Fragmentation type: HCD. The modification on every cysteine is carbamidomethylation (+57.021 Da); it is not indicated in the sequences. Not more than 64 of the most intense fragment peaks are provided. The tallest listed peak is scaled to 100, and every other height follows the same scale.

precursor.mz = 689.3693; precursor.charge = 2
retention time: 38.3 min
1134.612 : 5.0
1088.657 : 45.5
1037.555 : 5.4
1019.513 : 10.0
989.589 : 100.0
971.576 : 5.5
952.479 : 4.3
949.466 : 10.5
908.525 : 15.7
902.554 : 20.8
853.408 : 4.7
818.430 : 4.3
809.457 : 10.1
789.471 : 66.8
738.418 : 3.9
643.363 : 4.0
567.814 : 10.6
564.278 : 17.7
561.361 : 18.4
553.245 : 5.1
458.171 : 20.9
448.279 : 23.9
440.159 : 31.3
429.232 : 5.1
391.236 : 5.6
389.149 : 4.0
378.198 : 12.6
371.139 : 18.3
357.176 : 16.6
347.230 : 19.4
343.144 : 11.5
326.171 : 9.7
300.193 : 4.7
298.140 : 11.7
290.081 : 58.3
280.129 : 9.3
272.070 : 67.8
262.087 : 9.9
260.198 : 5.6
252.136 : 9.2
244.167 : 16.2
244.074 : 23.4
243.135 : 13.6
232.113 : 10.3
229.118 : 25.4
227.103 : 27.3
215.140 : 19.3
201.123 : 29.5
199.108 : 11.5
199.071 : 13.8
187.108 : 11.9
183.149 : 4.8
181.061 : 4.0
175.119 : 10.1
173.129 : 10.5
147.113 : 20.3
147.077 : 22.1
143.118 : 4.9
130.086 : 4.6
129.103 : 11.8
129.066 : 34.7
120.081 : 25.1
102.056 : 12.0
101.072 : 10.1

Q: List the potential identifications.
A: ECVSLVELTSLK
Posterior probability: 99%

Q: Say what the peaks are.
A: 102.056 (a1), 129.103 (y1-H2O), 130.086 (y1-NH3), 147.113 (y1), 173.129 (int SL-CO), 187.108 (int VS), 201.123 (int SL), 215.140 (int LT), 229.118 (int VE), 243.135 (int EL), 260.198 (y2), 262.087 (a2), 272.070 (b2-H2O), 290.081 (b2), 300.193 (int VSL), 347.230 (y3), 371.139 (b3-H2O), 389.149 (b3), 429.232 (int SLVE), 448.279 (y4), 458.171 (b4-H2O), 561.361 (y5), 789.471 (y7), 902.554 (y8), 971.576 (y9-H2O), 989.589 (y9), 1088.657 (y10)

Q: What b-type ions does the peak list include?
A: b2 and b3.

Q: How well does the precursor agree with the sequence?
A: theoretical_mz=689.3683; error=+1.4 ppm.